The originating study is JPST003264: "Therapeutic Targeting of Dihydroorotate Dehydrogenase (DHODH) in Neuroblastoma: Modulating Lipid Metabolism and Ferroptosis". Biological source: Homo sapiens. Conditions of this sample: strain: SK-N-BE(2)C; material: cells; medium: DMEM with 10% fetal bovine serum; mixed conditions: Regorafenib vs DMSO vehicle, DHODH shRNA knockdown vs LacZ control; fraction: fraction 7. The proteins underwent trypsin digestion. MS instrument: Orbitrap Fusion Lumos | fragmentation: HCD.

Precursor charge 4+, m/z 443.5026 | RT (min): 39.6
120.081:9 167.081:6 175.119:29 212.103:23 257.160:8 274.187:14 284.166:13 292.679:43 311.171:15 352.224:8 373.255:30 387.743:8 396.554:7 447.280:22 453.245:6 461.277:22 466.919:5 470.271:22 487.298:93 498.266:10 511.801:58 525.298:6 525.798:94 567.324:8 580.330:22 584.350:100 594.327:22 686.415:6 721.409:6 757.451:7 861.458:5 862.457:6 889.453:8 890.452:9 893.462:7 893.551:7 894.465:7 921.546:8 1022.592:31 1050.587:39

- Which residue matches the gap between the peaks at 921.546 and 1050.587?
  Taking the difference yields 129.041, in agreement with glutamate (E), residue mass 129.043.

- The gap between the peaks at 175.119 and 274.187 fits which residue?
  The gap is 99.068, which matches valine (V), residue mass 99.068.

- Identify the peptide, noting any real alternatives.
  [TMTpro]-RLEAFEHPNVVR
How sure: very strong
Competing matches: none

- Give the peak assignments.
  175.119 is y1; 274.187 is y2; 373.255 is y3; 487.298 is y4; 584.350 is y5; 292.679 is y5^2; 721.409 is y6; 352.224 is b3^2; 387.743 is b4^2; 921.546 is b5; 461.277 is b5^2; 1050.587 is b6; 525.798 is b6^2; 594.327 is b7^2; 396.554 is b7^3; 466.919 is b9^3; 257.160 is y2-NH3; 470.271 is y4-NH3; 567.324 is y5-NH3; 284.166 is y5-NH3^2; 686.415 is b3-NH3; 757.451 is b4-NH3; 893.551 is a5; 1022.592 is a6; 212.103 is internal-PN; 311.171 is internal-PNV; 120.081 is imm. F